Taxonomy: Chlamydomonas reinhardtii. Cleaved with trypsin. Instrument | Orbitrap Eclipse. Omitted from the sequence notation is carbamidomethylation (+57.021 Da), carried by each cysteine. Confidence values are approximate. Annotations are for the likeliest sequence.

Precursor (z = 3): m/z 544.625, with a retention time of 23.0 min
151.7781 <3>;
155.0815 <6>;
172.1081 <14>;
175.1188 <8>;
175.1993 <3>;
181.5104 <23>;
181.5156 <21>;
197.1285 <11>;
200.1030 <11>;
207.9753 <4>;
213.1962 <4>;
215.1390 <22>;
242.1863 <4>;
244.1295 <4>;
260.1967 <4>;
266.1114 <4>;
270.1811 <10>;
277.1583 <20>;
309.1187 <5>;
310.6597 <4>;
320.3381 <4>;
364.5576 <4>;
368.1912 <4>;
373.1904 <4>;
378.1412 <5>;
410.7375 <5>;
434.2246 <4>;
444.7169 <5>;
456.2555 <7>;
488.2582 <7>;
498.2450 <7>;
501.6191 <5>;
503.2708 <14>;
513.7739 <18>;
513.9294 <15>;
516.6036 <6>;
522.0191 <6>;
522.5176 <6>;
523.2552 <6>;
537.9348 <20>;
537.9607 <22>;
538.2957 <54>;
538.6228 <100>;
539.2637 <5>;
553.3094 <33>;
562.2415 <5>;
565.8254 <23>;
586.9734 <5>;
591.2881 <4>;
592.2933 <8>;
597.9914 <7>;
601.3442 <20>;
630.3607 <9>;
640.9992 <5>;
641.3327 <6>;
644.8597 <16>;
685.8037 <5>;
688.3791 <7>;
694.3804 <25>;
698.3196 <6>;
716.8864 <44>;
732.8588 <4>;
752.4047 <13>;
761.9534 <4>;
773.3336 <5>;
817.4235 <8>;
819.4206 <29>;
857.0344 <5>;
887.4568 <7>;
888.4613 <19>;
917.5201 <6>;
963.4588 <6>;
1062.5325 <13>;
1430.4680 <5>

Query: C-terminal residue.
Arginine (R)

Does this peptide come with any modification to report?
Nope.

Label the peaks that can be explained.
* 175.1188 = y1 +R
* 456.2555 = y4 +PPS
* 553.3094 = y5 +P
* 277.1583 = y5++
* 410.7375 = y8++ +PAV
* 917.5201 = y9 +P
* 565.8254 = y11++ +GR
* 601.3442 = y12++ +A
* 644.8597 = y13++ +S
* 688.3791 = y14++ +S
* 716.8864 = y15++ +G
* 752.4047 = y16++ +A
* 200.1030 = b2 +QA
* 698.3196 = b8-NH3
* 963.4588 = b11-NH3
* 1062.5325 = b12-NH3
* 172.1081 = a2
* 538.6228 = p-H2O+++
* 197.1285 = int VP

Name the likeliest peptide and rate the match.
* QAGSSAGRPPAVPPPSR	0.99

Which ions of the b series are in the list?
b2.

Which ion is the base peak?
The m/z 538.6228 peak is p-H2O+++, meaning the whole peptide after loss of water.

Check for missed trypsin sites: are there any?
Missed cleavages: none.

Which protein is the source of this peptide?
Peptidase C19 ubiquitin carboxyl-terminal hydrolase domain-containing protein (CHLRE_16g670850v5, A0A2K3CUI0), residues 1071 to 1087.